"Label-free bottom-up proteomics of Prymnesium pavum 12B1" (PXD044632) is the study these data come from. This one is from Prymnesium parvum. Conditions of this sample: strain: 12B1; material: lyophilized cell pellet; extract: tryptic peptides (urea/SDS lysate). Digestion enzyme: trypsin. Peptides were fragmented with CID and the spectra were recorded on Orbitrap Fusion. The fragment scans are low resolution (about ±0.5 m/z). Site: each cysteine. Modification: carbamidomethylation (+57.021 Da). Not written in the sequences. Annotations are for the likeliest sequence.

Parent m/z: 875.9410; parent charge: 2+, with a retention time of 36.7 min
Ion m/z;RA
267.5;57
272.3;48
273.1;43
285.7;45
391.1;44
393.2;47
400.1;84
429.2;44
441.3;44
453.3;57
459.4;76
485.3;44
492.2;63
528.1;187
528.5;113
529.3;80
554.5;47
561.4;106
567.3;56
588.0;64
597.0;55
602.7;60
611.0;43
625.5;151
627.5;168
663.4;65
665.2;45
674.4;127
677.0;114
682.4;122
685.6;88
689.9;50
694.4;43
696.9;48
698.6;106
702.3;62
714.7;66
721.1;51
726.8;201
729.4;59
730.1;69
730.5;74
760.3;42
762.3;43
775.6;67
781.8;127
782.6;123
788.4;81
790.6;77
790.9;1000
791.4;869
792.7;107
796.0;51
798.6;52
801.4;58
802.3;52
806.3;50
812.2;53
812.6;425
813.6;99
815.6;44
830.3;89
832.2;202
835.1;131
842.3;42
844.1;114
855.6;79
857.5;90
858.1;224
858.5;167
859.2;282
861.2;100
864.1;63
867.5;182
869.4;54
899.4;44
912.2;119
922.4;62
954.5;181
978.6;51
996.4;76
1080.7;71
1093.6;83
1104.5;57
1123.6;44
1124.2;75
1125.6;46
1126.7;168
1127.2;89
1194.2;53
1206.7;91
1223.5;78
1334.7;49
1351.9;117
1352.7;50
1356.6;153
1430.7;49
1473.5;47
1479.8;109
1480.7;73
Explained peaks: y2 = 272.3, y3 = 400.1, b5 = 453.3, y4 = 528.5, b6 = 554.5, b7 = 625.5, y5 = 627.5, b8 = 682.4, y15(2+) = 790.9, y8 = 954.5, b11-18 = 978.6, y10 = 1126.7, b13-17 = 1206.7, b14-17 = 1334.7, b14 = 1351.9, b14 iso1 = 1352.7, b15 = 1479.8, b15 iso1 = 1480.7
Rank 1: AVPQGTAGDAQQVQQPR
ID confidence: 99%
Formula: C72H119N25O26 | Theoretical neutral mass: 1749.8758 Da | Mass error: -4.8 ppm | Protein: PPIase cyclophilin-type domain-containing protein (AB1Y20_010800, A0AB34IRT2) | Measured neutral mass: 1749.867 Da | Residues the ladder does not order: A1-V2, P3-G5, A10-Q12, P16-R17